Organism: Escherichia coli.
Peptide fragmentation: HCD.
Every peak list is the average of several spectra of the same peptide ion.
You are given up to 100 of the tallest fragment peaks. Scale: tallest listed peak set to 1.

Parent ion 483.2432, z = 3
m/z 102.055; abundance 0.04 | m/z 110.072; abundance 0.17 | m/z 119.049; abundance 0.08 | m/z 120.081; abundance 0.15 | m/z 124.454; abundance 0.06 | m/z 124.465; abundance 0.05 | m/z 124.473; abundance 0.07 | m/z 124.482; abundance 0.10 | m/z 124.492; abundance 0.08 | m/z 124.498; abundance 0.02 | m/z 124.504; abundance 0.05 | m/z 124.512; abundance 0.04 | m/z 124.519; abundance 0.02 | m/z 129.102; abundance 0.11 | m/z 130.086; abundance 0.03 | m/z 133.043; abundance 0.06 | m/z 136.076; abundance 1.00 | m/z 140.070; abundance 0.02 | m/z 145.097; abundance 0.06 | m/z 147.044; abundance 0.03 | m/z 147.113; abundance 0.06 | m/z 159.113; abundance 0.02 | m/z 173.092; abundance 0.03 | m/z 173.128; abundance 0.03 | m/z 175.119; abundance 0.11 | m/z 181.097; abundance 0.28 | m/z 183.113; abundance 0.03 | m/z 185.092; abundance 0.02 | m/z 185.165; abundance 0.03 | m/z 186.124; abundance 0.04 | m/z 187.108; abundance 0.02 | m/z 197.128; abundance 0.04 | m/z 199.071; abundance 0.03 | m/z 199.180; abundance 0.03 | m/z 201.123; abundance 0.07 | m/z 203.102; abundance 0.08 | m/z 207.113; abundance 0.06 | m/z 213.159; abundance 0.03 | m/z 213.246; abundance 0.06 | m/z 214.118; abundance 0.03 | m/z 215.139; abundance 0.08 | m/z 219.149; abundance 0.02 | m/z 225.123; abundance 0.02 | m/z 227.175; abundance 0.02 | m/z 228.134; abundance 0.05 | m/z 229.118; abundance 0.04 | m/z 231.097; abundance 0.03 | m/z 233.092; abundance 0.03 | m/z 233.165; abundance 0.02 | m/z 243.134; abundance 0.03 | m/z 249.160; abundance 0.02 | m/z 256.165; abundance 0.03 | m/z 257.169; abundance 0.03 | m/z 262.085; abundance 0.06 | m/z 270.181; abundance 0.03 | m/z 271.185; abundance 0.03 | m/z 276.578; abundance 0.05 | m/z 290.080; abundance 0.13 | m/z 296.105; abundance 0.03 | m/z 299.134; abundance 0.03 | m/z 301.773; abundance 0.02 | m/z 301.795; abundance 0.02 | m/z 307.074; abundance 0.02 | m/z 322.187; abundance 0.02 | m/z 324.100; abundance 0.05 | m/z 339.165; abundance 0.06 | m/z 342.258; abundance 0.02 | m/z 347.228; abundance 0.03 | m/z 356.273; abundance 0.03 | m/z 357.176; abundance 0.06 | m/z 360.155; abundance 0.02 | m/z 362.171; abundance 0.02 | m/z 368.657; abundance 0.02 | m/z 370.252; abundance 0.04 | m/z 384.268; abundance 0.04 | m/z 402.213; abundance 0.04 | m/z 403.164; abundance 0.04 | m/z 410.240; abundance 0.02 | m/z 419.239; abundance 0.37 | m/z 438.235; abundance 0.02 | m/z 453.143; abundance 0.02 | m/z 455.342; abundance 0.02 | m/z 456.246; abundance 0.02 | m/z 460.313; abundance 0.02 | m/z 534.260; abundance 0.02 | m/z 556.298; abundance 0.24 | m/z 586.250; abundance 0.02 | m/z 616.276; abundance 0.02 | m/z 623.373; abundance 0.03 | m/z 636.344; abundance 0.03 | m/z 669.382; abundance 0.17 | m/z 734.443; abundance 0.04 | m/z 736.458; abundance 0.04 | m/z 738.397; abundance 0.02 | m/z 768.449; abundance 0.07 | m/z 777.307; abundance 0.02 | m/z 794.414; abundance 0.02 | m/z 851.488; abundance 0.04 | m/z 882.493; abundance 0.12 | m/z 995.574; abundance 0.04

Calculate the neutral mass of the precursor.
That works out to 1446.708 Da: (m/z − 1.00728) × 3.

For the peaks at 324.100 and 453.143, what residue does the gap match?
The observed gap, 129.043, agrees with the residue mass of glutamate (E), 129.043.

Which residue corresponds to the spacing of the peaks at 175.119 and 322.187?
The two peaks differ by 147.068; this matches phenylalanine (F), residue mass 147.068.

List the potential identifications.
YC(+57.02)EINVLHPFR
Confidence: confident

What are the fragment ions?
Imm-E 102.055; Imm-H 110.072; Imm-F 120.081; Imm-C(cam) 133.043; Imm-Y 136.076; y1 175.119; internal VL-CO 185.165; internal NV-CO 186.124; internal VL 213.159; internal NV 214.118; internal EI-CO 215.139; internal EI-H2O 225.123; internal IN 228.134; internal EI 243.134; internal C(+57.02)E-CO 262.085; internal C(+57.02)E 290.080; a2 296.105; y2 322.187; b2 324.100; internal EIN-H2O 339.165; internal EIN 357.176; y3-NH3 402.213; internal C(+57.02)EI 403.164; y3 419.239; b3 453.143; internal EINV 456.246; y4 556.298; y5 669.382; y6 768.449; y7 882.493; y8 995.574

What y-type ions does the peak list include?
y1, y2, y3, y4, y5, y6, y7 and y8.

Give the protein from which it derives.
Probable protein adenylyltransferase Fic (fic, P20605), residues 128 to 138.